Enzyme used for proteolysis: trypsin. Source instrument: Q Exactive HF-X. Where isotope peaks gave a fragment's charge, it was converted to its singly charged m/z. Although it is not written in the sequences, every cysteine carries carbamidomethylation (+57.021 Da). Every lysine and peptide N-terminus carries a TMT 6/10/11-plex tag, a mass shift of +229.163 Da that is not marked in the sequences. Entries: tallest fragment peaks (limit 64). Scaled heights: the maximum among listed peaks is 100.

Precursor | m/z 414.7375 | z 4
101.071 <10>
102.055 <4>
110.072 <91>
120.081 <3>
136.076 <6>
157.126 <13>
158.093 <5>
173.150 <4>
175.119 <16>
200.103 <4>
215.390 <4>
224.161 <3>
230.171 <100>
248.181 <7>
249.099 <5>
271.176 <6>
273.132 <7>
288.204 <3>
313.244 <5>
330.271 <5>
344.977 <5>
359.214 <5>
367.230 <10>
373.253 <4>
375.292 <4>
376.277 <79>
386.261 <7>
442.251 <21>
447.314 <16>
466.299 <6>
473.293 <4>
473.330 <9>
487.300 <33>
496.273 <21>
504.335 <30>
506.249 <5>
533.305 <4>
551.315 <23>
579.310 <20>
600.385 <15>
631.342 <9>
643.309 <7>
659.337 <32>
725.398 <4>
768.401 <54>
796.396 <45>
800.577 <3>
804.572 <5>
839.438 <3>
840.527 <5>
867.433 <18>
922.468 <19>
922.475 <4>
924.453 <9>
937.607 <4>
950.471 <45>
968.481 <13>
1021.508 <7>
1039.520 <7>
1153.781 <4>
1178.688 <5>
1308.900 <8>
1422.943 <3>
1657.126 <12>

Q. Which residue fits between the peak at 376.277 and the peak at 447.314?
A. The spacing comes out at 71.037. That corresponds to alanine (A), residue mass 71.037.

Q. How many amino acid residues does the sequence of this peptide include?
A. 11 residues.

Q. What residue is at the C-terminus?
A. Residue: lysine (K).

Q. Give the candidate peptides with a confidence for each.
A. EHYHATALGAK [0.99]

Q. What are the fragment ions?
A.
- y(1) +K, 376.277
- y(2) +A, 447.314
- y(2)(2+), 224.161
- y(3) +G, 504.335
- b(1) +E, 359.214
- b(2) +H, 496.273
- b(3) +Y, 659.337
- b(4) +H, 796.396
- b(5) +A, 867.433
- b(6) +T, 968.481
- b(7) +A, 1039.520
- b(6)-H2O, 950.471
- b(7)-H2O, 1021.508
- a(3), 631.342
- a(4), 768.401
- a(5), 839.438
- immonium E, 102.055
- immonium H, 110.072
- immonium Y, 136.076
- whole tag, 230.171

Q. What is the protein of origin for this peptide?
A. RNA polymerase II subunit A C-terminal domain phosphatase (CTDP1, Q9Y5B0), residues 656 to 666.

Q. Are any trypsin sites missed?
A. No, none.